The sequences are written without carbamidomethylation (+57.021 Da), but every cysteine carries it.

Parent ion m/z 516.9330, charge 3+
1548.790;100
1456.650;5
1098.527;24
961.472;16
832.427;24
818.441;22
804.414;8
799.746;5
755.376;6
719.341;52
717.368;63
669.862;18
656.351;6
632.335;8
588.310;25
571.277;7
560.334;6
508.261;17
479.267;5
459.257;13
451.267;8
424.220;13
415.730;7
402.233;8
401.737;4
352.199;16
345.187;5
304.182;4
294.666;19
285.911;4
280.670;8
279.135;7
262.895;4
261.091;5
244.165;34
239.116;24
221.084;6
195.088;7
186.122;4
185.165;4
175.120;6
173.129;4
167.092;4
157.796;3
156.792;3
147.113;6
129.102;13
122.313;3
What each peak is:
y1 +K 147.113
y2 +P 244.165
y4 +SQ 459.257
y6 +ME 719.341
y7 +I 832.427
y8 +E 961.472
y9 +H 1098.527
b2 +TH 239.116
b3 +L 352.199
b4 +V 451.267
b5++ +H 294.666
b6 +E 717.368
b7++ +I 415.730
y1-H2O 129.102
y5-NH3 571.277
prec 1548.790
int. ME 261.091
Candidates, best first:
1. THLVHEIMESQPK - 99%
Mods: none
Chemical formula: C67H109N19O21S
Theoretical neutral mass: 1547.7766 Da
Precursor mass error: +0.4 ppm
Share of listed intensity explained: 65%
Bond coverage: 9 of 12
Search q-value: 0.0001
From protein: Dystrotelin-like (LOC113505618, A0A7E5WTP9)
Protein's organism: Trichoplusia ni
Observed mass: 1547.777 Da
Residues whose order the peaks leave open: T1-H2, M8-E9, S10-Q11

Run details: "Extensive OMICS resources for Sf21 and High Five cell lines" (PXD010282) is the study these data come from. Species in the dataset: Spodoptera frugiperda and Trichoplusia ni. Sample conditions: strain: High Five; material: cells; extract: tryptic peptides, high pH reversed-phase prefractionated; method: MaxQuant Andromeda peak list, HCD FTMS. Peptides were produced with trypsin as the protease. The software merged each recognised isotope cluster into one peak at charge 1.